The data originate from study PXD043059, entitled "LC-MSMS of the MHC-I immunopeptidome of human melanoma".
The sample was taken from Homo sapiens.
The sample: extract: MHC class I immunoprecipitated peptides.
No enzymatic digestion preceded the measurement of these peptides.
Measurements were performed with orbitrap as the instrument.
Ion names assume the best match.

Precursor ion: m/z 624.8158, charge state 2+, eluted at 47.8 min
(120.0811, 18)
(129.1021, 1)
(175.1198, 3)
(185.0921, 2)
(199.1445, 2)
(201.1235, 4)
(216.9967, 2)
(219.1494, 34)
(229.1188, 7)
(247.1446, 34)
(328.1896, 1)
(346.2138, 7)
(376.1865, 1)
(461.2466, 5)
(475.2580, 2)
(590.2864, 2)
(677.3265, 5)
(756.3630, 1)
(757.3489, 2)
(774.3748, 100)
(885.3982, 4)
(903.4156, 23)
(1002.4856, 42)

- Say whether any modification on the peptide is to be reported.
  No, nothing to report.

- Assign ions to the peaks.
  175.1198,y1 +R
461.2466,y4 +ATN
590.2864,y5 +E
677.3265,y6 +S
774.3748,y7 +P
903.4156,y8 +E
1002.4856,y9 +V
247.1446,b2 +FV
346.2138,b3 +V
475.2580,b4 +E
756.3630,y7-18
757.3489,y7-17
885.3982,y8-18
219.1494,a2
185.0921,int PS
199.1445,int VV
201.1235,int VE-28
229.1188,int VE
328.1896,int VVE
120.0811,Imm-F

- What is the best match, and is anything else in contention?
  FVVEPSEATNR
How sure: near certain

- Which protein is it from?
  Centromere protein C (CENPC, Q03188), residues 99 to 109.

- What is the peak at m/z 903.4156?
  Identity of m/z 903.4156: y8 - the last 8 residues (EPSEATNR), charge 1+.